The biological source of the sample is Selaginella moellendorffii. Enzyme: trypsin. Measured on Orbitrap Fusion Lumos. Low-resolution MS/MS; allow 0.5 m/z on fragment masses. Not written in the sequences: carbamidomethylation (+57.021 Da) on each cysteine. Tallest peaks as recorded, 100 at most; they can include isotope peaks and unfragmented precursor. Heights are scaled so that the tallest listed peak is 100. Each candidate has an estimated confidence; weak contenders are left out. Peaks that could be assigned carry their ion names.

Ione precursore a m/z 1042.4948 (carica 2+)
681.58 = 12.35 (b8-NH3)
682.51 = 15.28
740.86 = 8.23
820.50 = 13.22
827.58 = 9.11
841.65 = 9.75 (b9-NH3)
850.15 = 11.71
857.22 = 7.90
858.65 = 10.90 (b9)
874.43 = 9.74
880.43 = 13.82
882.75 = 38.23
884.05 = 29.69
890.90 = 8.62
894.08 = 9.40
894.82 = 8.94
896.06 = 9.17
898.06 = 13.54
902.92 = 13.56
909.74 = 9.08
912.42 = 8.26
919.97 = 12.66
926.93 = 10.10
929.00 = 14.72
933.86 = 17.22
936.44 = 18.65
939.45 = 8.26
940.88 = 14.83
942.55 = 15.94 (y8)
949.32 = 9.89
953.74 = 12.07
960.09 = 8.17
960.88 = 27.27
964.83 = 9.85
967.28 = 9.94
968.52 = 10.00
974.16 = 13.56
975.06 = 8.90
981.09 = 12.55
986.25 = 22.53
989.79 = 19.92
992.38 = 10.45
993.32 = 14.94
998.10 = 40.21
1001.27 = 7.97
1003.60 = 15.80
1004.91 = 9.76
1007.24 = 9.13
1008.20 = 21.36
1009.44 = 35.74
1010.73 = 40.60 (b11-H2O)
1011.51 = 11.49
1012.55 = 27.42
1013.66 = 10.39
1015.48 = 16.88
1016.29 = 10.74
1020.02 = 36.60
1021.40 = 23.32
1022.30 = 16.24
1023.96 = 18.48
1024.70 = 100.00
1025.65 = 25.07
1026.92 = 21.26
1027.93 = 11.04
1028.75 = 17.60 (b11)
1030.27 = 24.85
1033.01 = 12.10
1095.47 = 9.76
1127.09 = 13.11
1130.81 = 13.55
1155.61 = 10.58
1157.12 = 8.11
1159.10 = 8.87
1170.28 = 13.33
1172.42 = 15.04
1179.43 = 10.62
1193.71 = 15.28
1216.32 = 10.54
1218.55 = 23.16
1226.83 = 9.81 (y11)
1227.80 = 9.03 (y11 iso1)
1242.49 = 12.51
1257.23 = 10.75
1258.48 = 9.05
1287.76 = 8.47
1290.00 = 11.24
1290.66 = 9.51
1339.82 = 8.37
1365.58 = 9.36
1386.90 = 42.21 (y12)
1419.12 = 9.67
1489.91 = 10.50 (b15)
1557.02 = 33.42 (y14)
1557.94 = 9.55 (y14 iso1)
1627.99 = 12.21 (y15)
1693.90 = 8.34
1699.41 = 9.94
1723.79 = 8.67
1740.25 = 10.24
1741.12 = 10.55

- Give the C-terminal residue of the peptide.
  K (lysine).

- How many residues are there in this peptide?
  The peptide has 20 residues.

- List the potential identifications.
  NTGLAAGLCGINM[+15.9949]EASYPTK, probability 99%

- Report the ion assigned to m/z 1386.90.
  Identity of m/z 1386.90: y12 - the last 12 residues (CGINMEASYPTK), charge 1+.

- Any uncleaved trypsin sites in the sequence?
  None present.